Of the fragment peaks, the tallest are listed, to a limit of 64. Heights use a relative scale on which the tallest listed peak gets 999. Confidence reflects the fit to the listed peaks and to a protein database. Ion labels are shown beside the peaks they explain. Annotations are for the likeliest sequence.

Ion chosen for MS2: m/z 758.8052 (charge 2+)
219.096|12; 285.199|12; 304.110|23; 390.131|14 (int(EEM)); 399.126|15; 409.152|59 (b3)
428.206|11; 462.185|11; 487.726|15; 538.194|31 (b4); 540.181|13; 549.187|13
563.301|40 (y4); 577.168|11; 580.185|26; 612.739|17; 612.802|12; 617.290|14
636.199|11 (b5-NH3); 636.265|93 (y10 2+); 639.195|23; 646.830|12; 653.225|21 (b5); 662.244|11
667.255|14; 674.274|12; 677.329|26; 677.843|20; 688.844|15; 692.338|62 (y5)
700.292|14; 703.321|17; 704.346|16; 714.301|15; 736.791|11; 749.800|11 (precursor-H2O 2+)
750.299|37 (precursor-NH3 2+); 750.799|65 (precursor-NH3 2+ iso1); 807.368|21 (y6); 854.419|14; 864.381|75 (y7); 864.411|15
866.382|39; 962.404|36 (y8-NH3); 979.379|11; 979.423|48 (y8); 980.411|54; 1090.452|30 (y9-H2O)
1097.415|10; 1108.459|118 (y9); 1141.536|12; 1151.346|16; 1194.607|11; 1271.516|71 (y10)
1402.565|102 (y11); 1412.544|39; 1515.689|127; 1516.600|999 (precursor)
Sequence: NMYEDGDEEMKR (0.99)
Modified residues: none
Monoisotopic mass: 1515.5970 Da
Error: -0.8 ppm
Intensity explained: 72%
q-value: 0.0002
Neutral mass: 1515.596 Da

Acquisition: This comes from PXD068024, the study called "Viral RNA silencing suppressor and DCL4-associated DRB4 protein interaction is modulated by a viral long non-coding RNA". The sample was obtained from Nicotiana benthamiana. Sample details: material: leaf; treatment: TurboID-EYFP-p14 (bait); extract: streptavidin enrichment of biotinylated proteins; dose: 200 µM biotin; time: 40 h post-infiltration plus 6 h biotin; method: timsTOF Pro 2, DDA. The digesting enzyme was trypsin.